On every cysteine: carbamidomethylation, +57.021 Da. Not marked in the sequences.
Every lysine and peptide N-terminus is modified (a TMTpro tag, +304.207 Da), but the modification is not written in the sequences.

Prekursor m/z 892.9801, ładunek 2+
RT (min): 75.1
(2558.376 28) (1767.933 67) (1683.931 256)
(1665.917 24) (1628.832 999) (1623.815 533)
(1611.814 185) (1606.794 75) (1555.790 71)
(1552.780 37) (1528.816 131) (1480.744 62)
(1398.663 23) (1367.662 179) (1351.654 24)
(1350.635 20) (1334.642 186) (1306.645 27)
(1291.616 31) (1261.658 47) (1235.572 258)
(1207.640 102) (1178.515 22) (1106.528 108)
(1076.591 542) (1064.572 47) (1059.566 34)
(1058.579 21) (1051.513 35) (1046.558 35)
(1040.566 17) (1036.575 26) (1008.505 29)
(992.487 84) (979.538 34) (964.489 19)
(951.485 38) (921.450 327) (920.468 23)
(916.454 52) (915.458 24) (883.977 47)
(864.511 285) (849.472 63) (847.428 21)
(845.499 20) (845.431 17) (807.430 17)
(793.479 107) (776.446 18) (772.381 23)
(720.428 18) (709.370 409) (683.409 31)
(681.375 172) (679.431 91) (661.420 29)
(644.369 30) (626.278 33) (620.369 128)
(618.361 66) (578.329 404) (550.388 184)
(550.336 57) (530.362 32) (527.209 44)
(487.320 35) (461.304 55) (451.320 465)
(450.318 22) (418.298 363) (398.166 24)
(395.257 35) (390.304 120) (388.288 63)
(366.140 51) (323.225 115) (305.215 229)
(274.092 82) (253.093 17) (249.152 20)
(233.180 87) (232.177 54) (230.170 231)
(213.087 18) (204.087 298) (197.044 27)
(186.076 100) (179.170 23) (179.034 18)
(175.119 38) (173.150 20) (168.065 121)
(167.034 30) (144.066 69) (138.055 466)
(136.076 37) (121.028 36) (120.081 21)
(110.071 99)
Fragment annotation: 1076.59 is y7 | 451.32 is y1 | 709.37 is b3 | 578.33 is b2 | 418.30 is b1 | 921.45 is b5 | 864.51 is y5 | 1235.57 is b8 | 305.22 is intact tag | 1334.64 is b9 | 550.39 is y2 | 1367.66 is y9 | 681.38 is a3 | 390.30 is a1 | 1106.53 is b7 | 793.48 is y4 | 1207.64 is y8 | 679.43 is y3 | 992.49 is b6 | 550.34 is a2 | 883.98 is precursor-H2O²⁺ | 527.21 is int. PDANE | 1059.57 is y7-NH3 | 979.54 is y6 | 626.28 is int. PDANEV | 661.42 is y3-H2O | 1306.65 is a9 | 398.17 is int. PDAN | 1058.58 is y7-H2O | 1350.64 is y9-NH3 | 964.49 is a6 | 213.09 is int. PD | 776.45 is y4-NH3
Call: LCMPDANEVK
Certainty: 99%
Mods: only the fixed ones
Calculated mass: 1783.9458 Da
Precursor error: -0.1 ppm
Share of listed intensity explained: 47%
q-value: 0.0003
Source protein: Inositol polyphosphate 5-phosphatase OCRL (Ocrl, D3ZGS3)
Position in protein: 428-437
Residues the ladder does not order: none

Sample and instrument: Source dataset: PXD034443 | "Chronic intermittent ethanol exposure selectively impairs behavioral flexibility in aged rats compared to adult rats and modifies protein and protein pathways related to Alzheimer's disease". In terms of species, the sample is from Rattus norvegicus. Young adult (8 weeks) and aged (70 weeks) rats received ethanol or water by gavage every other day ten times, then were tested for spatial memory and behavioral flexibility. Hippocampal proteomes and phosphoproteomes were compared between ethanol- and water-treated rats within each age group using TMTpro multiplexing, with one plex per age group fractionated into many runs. The sample: material: hippocampus; time: young adult (8 weeks old at start); tmt mix: ethanol gavage and water gavage rats; fraction: 4. Digest: trypsin. Data acquired on Q Exactive HF.